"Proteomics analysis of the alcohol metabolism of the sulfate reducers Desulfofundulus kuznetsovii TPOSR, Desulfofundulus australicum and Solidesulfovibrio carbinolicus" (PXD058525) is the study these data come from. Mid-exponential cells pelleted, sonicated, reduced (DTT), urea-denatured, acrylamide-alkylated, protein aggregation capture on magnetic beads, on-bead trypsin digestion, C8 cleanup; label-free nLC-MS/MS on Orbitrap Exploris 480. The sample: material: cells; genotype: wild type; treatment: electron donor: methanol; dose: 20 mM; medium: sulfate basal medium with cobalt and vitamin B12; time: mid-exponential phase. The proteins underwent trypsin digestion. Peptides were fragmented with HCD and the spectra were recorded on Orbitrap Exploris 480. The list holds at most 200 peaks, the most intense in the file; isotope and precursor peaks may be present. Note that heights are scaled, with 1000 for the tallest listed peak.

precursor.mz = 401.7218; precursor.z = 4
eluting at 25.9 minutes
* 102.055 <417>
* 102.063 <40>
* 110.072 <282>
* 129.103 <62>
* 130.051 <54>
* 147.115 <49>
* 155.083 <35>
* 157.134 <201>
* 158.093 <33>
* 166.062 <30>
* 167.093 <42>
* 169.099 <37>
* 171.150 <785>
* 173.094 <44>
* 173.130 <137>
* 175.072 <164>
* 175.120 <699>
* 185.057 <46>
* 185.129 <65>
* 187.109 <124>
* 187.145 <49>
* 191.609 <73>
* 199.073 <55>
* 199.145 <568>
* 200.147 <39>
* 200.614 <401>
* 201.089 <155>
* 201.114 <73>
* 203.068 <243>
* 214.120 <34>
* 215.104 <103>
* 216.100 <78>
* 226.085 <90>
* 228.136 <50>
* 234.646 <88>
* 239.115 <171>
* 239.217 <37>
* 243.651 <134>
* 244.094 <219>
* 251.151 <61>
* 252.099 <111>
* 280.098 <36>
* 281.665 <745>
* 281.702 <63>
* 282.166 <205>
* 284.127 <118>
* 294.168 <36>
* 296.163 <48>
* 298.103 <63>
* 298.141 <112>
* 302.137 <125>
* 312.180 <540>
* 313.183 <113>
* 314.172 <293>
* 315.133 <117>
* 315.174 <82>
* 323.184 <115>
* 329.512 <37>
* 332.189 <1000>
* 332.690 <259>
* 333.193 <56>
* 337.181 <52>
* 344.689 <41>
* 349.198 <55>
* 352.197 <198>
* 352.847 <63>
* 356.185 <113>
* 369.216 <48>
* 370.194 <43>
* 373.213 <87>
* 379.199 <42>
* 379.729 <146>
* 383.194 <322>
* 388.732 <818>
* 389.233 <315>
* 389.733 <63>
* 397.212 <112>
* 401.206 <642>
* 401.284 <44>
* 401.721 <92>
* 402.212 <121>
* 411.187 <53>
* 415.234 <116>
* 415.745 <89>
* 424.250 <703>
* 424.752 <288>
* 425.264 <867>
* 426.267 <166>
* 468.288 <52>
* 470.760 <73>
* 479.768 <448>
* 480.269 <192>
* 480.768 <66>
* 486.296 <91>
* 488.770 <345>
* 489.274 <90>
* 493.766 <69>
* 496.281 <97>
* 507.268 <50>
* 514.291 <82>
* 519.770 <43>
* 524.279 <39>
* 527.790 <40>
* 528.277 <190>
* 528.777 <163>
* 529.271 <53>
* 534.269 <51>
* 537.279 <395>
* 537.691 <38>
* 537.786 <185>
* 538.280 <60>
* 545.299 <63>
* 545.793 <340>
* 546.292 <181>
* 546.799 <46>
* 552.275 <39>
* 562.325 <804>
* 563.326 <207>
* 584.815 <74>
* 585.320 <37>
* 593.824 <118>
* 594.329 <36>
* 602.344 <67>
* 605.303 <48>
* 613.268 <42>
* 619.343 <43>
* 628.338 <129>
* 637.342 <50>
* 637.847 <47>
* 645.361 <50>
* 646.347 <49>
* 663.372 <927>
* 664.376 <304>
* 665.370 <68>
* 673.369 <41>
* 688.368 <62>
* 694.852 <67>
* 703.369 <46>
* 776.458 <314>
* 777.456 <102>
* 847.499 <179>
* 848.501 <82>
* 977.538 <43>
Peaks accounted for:
175.120 → y1 +R
312.180 → y2 +H
425.264 → y3 +I
562.325 → y4 +H
281.665 → y4^2+
663.372 → y5 +T
332.189 → y5^2+
776.458 → y6 +L
388.732 → y6^2+
847.499 → y7 +A
424.250 → y7^2+
488.770 → y8^2+ +E
545.793 → y9^2+ +N
703.369 → y12^2+ +DSL
199.145 → b2 +VV
314.172 → b3 +D
514.291 → b5 +SL
628.338 → b6 +N
158.093 → y1-17
294.168 → y2-18
545.299 → y4-17
645.361 → y5-18
646.347 → y5-17
323.184 → y5-18^2+
379.729 → y6-18^2+
479.768 → y8-18^2+
537.279 → y9-17^2+
593.824 → y10-17^2+
637.342 → y11-17^2+
694.852 → y12-17^2+
296.163 → b3-18
383.194 → b4-18
496.281 → b5-18
171.150 → a2
486.296 → a5
401.721 → precursor^4+
157.134 → internal AL-28
173.094 → internal EA-28
175.072 → internal DS-28
185.057 → internal DS-18
185.129 → internal AL
187.109 → internal VD-28
201.089 → internal EA
203.068 → internal DS
215.104 → internal VD
216.100 → internal NE-28
226.085 → internal NE-18
228.136 → internal LN
239.115 → internal TH
244.094 → internal NE
251.151 → internal HI
284.127 → internal VDS-18
302.137 → internal VDS
315.133 → internal NEA
352.197 → internal LTH
102.055 → imm E
110.072 → imm H
200.147 → b2 13C
282.166 → y4^2+ 13C
313.183 → y2 13C
315.174 → b3 13C
332.690 → y5^2+ 13C
333.193 → y5^2+ 13C2
389.233 → y6^2+ 13C
389.733 → y6^2+ 13C2
424.752 → y7^2+ 13C
426.267 → y3 13C
480.269 → y8-18^2+ 13C
480.768 → y8-18^2+ 13C2
489.274 → y8^2+ 13C
537.786 → y9-17^2+ 13C
546.292 → y9^2+ 13C
546.799 → y9^2+ 13C2
563.326 → y4 13C
594.329 → y10-17^2+ 13C
637.847 → y11-17^2+ 13C
664.376 → y5 13C
777.456 → y6 13C
848.501 → y7 13C
Best hit: VVDSLNEALTHIHR
Posterior probability: 99%
Monoisotopic mass: 1602.8478 Da
Precursor error: +6.4 ppm
Matched intensity: 79%
Neutral mass: 1602.858 Da